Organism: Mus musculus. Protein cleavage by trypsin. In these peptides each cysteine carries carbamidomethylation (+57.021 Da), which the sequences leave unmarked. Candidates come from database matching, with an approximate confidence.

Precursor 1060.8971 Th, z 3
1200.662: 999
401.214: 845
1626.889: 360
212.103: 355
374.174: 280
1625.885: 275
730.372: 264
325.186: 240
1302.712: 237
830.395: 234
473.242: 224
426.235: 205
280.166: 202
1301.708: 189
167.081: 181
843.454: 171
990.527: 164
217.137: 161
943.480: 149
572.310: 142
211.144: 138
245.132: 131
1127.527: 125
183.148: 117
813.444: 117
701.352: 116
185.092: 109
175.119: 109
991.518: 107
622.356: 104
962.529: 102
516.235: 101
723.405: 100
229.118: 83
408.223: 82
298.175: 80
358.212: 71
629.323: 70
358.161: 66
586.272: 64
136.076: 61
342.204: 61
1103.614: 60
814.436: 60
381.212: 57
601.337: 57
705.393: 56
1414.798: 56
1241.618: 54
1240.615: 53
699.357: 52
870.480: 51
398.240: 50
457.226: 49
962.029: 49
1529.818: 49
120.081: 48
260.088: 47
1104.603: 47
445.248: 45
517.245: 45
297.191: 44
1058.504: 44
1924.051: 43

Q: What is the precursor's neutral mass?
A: 3179.669 Da, i.e. (m/z − 1.00728) × 3.

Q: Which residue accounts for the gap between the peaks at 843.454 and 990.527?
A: It works out to 147.073, which fits phenylalanine (F) (residue mass 147.068).

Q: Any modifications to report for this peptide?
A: No modifications to list.

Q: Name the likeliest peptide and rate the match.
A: {"MIEVVEEIDSIPSLPNLTPLFITIDPER": 0.99}

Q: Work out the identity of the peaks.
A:
175.119	y(1)
401.214	y(3)
516.235	y(4)
629.323	y(5)
730.372	y(6)
843.454	y(7)
990.527	y(8)
1103.614	y(9)
1200.662	y(10)
1301.708	y(11)
1414.798	y(12)
1625.885	y(14)
813.444	y(14)++
962.029	y(17)++
245.132	b(2)
374.174	b(3)
473.242	b(4)
572.310	b(5)
701.352	b(6)
830.395	b(7)
943.480	b(8)
1058.504	b(9)
1127.527	b(10)-H2O
1240.615	b(11)-H2O
217.137	a(2)
445.248	a(4)
167.081	internal PS-H2O
183.148	internal IP-CO
185.092	internal PS
211.144	internal IP
212.103	internal PN
229.118	internal EV
280.166	internal SIP-H2O
298.175	internal SIP
325.186	internal LPN
342.204	internal IEV
358.161	internal VEE
358.212	internal PLF
426.235	internal PNLT
457.226	internal EVVE
622.356	internal PSLPNL
120.081	F immonium
962.529	y(17)++ isotope
1241.618	b(11)-H2O isotope
1302.712	y(11) isotope
1626.889	y(14) isotope

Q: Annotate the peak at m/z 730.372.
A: m/z 730.372 is identified as y(6), representing the last 6 residues (TIDPER), charge 1+.

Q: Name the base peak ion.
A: Assignment for m/z 1200.662: y(10), i.e. the last 10 residues (PLFITIDPER), charge 1+.

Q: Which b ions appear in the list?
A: b2, b3, b4, b5, b6, b7, b8 and b9.